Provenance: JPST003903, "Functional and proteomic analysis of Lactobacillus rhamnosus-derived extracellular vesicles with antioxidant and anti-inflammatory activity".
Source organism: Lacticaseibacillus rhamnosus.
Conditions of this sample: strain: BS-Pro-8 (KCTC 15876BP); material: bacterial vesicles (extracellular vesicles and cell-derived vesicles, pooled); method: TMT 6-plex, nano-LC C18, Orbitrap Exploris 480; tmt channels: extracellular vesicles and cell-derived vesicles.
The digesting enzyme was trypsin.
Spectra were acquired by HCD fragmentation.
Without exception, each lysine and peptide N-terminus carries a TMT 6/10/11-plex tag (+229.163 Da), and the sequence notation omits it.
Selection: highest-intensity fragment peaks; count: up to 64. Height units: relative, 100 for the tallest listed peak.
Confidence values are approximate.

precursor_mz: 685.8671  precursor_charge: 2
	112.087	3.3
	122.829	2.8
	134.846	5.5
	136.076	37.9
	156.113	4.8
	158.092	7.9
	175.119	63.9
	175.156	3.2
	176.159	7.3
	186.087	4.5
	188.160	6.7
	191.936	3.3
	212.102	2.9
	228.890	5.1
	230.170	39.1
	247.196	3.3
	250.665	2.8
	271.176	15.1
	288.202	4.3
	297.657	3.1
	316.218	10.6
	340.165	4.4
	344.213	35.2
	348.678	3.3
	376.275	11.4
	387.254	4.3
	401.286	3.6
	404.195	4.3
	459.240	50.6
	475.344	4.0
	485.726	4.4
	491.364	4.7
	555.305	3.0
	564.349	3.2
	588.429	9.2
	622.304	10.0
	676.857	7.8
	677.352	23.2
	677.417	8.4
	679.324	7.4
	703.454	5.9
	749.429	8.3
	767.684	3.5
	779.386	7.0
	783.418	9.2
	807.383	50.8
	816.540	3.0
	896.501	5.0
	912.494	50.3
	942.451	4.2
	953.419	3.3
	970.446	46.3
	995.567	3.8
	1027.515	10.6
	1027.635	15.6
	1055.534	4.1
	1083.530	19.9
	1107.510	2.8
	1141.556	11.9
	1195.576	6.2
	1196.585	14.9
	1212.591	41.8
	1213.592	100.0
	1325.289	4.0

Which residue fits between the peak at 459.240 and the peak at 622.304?
The interval measures 163.064 and matches tyrosine (Y), residue mass 163.063.

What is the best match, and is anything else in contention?
NDYGQYILR
Certainty: 0.99
Could also be: none in contention

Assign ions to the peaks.
112.087: imm. R-NH3
136.076: imm. Y
158.092: y1-NH3
175.119: y1
186.087: int(GQ)
230.170: intact tag
271.176: y2-NH3
288.202: y2
316.218: a1
344.213: b1
401.286: y3
459.240: b2
564.349: y4
622.304: b3
676.857: p-H2O²⁺
677.352: p-NH3²⁺
679.324: b4
749.429: y6
779.386: a5
807.383: b5
912.494: y7
942.451: a6
953.419: b6-NH3
970.446: b6
1027.515: y8
1055.534: a7
1083.530: b7
Probably co-isolated: NPNIDLVK/2 at m/z 685.92, with y1 376.275, y2 475.344, b3 555.305, y3 588.429, y4 703.454, b5 783.418, y5 816.540, b6 896.501, b7 995.567, y7 1027.635